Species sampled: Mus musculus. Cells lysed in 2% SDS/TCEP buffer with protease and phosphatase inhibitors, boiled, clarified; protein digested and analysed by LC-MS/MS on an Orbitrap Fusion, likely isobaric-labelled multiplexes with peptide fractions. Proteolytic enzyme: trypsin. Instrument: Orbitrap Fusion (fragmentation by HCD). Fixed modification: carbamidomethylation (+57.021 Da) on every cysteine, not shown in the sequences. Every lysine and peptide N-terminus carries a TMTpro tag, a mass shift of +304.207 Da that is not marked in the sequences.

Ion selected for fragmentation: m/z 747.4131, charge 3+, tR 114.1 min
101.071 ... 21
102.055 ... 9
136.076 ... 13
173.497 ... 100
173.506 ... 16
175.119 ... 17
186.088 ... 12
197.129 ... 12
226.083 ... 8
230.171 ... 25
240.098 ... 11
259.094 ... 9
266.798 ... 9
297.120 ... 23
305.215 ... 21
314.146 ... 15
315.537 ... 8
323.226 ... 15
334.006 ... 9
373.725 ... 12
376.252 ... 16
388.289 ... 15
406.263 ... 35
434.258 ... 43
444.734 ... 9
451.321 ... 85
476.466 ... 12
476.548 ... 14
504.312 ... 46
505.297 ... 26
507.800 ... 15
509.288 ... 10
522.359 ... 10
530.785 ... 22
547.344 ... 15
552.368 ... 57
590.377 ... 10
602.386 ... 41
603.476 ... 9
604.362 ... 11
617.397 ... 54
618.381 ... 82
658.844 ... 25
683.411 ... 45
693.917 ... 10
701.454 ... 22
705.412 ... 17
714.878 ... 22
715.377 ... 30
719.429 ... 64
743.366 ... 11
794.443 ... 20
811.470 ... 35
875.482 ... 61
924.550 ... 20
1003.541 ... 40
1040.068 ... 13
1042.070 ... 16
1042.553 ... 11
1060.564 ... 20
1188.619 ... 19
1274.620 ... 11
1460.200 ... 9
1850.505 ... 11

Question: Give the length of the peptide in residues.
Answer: 14 residues long.

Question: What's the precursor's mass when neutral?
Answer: That works out to 2239.217 Da: (m/z − 1.00728) × 3.

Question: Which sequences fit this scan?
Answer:
- AQLEEQGQQLQMTK (confidence 99%)

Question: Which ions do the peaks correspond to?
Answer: y(1) at 451.321; b(5) at 875.482; y(2) at 552.368; b(3) at 617.397; b(2) at 504.312; y(3) at 683.411; b(6) at 1003.541; y(4) at 811.470; imm Q at 101.071; tag ion at 305.215; y(4)-NH3 at 794.443; b(7) at 1060.564; y(5) at 924.550; b(8) at 1188.619; b(1) at 376.252; internal QGQ at 314.146; b(7)-H2O at 1042.553; imm E at 102.055

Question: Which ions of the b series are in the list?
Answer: b1, b2, b3, b5, b6, b7 and b8.

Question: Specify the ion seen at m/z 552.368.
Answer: Peak at m/z 552.368, assigned y(2): the last 2 residues (TK), charge 1+.